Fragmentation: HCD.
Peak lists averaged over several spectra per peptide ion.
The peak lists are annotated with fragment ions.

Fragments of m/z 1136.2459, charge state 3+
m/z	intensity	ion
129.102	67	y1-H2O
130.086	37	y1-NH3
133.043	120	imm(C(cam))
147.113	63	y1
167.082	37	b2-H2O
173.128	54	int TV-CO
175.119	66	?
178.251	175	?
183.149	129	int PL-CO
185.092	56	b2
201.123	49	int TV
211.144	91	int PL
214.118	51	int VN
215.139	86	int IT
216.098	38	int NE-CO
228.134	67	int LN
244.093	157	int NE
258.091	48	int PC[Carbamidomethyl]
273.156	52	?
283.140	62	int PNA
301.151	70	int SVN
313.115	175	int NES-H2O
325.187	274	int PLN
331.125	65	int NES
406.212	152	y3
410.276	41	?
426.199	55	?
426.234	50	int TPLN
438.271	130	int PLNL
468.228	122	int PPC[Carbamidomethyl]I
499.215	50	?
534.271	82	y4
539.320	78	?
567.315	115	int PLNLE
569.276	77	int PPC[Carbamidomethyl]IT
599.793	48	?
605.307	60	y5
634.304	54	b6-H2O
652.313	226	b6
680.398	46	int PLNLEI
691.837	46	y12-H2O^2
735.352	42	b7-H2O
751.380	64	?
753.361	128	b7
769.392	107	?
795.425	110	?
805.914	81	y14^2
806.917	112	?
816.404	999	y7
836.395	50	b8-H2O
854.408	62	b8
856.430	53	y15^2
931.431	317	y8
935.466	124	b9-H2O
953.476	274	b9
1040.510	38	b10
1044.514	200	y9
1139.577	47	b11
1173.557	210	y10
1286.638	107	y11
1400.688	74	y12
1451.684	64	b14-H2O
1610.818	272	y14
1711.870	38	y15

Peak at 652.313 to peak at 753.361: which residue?
Observed difference: 101.048. Matching residue: threonine (T). Residue mass: 101.048.

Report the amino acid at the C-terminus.
Lysine, symbol K.

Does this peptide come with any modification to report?
Modified: yes (carbamidomethylation on C5 and carbamidomethylation on C29).

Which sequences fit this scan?
1. PSPPC[Carbamidomethyl]ITTVSVNESLLTPLNLEIDPNAQC[Carbamidomethyl]VK, probability 0.99

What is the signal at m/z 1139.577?
m/z 1139.577: b11, the first 11 residues (PSPPCITTVSV), charge 1+.